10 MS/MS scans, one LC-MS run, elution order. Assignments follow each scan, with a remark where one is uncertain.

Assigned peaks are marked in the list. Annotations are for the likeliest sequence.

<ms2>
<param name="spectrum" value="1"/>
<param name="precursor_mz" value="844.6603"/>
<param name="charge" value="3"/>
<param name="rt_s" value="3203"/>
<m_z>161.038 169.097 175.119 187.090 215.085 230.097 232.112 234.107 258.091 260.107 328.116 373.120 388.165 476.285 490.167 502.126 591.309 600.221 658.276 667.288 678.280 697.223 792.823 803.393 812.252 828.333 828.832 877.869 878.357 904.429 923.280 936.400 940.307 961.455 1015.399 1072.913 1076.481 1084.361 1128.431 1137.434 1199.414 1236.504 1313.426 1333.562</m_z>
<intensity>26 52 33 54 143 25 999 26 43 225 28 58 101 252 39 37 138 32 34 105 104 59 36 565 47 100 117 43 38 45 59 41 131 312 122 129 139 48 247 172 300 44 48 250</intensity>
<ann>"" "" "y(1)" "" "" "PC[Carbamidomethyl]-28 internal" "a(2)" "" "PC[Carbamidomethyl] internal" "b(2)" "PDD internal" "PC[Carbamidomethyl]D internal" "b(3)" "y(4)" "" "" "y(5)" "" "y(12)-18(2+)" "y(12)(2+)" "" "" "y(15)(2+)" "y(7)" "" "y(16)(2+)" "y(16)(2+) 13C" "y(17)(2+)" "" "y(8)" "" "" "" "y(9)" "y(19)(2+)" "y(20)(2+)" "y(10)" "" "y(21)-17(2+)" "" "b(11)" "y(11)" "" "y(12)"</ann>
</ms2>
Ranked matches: {"C[Carbamidomethyl]VQDC[Carbamidomethyl]DVAGGDPC[Carbamidomethyl]DGTPDDLSTR with a sodium ion in place of a proton (+21.982 Da) (unlocalised)": "90%"}

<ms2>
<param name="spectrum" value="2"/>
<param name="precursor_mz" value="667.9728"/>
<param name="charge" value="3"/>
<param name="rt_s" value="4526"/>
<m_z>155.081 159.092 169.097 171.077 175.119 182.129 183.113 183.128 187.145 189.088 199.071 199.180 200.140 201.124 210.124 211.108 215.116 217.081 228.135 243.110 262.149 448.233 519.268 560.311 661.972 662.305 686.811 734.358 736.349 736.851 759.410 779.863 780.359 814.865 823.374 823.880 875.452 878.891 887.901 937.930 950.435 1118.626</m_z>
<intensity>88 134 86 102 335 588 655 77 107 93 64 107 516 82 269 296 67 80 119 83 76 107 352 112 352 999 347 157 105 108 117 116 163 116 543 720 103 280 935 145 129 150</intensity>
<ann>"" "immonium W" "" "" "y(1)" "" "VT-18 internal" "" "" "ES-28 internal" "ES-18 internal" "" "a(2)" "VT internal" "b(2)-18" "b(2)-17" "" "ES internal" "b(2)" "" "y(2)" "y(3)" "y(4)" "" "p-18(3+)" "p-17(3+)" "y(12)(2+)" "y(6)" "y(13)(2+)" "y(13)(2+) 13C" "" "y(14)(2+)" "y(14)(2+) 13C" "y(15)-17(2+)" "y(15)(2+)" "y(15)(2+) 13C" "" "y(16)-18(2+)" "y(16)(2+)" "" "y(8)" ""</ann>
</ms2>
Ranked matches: {"QVESSVTEGLSESQAWSR + a sodium ion in place of a proton (+21.982 Da) (site open)": "90%"}

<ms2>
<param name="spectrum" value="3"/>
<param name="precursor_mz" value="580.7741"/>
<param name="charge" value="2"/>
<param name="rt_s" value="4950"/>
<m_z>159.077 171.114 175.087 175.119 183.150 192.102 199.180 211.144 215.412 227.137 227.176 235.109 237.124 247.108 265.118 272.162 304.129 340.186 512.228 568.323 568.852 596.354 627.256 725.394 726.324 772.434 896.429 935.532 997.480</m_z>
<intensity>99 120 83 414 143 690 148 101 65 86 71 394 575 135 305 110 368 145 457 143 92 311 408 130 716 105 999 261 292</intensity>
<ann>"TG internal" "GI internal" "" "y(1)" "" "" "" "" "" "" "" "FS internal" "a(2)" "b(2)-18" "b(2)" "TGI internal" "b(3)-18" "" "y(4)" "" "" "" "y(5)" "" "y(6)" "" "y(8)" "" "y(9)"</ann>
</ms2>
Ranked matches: {"YTGIVDCFSR": "99%"}
Modifications: none
Chemical formula: C51H77N13O16S
Theoretical neutral mass: 1159.5332 Da
Precursor mass error: +0.4 ppm
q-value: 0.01

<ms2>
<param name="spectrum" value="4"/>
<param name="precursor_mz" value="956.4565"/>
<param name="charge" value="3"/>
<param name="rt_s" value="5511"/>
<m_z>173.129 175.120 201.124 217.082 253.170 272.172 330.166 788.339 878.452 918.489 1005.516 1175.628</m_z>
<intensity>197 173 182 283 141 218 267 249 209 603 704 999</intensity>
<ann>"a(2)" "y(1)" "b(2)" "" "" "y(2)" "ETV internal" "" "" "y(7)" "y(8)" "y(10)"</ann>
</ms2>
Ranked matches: {"SLTEM[Oxidation]KDDGPSAGGETVGLSPLC[Carbamidomethyl]LYPR picked at isotope +1": "55%"}

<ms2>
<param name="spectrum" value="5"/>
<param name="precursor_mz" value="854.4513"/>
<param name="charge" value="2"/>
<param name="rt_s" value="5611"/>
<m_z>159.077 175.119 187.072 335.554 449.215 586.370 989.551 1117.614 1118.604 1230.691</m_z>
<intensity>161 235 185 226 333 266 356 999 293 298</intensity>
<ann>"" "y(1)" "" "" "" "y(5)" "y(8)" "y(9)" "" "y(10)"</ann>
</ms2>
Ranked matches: {"GYGGAAIQQQFVQALR picked at isotope +1": "90%"}
Modifications: none
Chemical formula: C76H119N23O22
Theoretical neutral mass: 1705.8900 Da
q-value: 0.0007

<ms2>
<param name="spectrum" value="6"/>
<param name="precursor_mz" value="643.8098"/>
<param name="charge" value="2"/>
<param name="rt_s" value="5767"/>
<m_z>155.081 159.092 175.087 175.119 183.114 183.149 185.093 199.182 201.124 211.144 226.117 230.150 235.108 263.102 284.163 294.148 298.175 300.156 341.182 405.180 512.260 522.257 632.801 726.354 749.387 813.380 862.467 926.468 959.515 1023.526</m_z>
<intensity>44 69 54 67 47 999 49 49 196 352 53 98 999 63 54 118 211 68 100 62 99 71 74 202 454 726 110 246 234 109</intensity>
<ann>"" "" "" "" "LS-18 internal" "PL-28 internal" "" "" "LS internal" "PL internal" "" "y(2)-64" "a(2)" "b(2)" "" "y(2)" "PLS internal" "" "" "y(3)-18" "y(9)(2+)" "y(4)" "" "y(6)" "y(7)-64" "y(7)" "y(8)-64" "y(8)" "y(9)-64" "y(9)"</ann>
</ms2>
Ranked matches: {"DFPLSGFVEM[Oxidation]K picked at isotope +1": "99%"}
Modifications: oxidation on M10
Chemical formula: C59H88N12O18S
Theoretical neutral mass: 1284.6060 Da
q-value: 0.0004

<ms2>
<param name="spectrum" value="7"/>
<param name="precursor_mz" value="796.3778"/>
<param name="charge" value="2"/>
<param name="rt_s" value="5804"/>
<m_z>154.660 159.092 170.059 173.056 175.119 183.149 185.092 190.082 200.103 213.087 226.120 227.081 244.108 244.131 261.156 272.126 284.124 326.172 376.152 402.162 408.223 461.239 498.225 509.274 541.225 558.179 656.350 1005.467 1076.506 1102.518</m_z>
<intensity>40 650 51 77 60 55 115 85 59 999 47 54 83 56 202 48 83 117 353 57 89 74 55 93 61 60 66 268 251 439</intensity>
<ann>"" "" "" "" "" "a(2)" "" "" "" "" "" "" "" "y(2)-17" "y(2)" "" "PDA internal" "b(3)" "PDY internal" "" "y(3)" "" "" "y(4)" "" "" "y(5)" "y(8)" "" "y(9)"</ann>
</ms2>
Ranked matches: {"IPDYPDAYFTFNK picked at isotope +1": "99%"}
Modifications: none
Chemical formula: C77H103N15O22
Theoretical neutral mass: 1589.7402 Da
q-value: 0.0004

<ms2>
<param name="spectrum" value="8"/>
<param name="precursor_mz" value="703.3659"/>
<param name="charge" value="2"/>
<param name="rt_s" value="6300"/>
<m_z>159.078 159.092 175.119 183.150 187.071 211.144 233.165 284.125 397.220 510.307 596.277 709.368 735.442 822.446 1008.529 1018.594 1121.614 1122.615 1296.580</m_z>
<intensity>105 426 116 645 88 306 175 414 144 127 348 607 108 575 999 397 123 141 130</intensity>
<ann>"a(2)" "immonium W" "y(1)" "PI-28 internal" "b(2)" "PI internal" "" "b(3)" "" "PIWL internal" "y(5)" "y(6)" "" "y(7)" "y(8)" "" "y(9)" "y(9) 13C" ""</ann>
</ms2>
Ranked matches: {"DAPIWLLNGYSR picked at isotope +1": "99%"}
Modifications: none
Chemical formula: C65H97N17O18
Theoretical neutral mass: 1403.7197 Da
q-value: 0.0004

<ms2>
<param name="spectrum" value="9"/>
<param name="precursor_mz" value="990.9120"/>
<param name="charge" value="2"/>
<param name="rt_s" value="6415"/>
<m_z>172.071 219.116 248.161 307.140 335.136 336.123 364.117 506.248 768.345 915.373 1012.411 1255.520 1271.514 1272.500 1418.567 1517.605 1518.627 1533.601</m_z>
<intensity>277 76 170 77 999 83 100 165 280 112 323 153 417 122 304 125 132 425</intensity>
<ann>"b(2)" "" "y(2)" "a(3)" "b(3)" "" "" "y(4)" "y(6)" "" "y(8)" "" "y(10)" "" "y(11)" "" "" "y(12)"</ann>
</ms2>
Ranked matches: {"NGYIDFGW[Oxidation]DEFDEETK": "70%"}

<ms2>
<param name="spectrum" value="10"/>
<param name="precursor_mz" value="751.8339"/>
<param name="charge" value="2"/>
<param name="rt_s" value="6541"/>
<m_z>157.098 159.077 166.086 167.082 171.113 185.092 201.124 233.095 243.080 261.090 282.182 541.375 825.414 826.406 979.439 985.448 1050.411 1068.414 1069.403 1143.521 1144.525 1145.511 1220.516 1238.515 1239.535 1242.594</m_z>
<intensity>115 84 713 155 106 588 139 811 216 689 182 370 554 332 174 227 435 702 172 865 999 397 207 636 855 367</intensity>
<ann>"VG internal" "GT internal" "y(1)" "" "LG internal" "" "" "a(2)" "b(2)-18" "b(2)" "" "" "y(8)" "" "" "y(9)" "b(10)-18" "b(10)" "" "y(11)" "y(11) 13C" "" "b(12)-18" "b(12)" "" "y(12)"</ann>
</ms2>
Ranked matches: {"EMVGTC[Carbamidomethyl]PGVDLGVF, carrying a sodium ion in place of a proton (+21.982 Da) at an undetermined site": "90%"}

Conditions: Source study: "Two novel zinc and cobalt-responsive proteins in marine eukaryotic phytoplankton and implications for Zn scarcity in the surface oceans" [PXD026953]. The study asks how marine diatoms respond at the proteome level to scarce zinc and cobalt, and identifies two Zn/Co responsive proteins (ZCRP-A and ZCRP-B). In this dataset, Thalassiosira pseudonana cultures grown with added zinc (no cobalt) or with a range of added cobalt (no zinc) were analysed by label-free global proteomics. Log-phase biomass pooled from duplicate cultures; SDS/HEPES lysis, DTT/iodoacetamide, magnetic bead (SP3-like) cleanup, overnight trypsin digestion; reverse-phase LC-MS/MS on a Q Exactive, technical triplicate injections, spectral counting. Experimental condition: organism: Thalassiosira pseudonana; strain: CCMP1335; material: whole cells; treatment: cobalt added (no zinc); time: log phase; medium: EDTA-buffered trace metal seawater medium. Proteins were proteolysed with trypsin. Instrument: Q Exactive.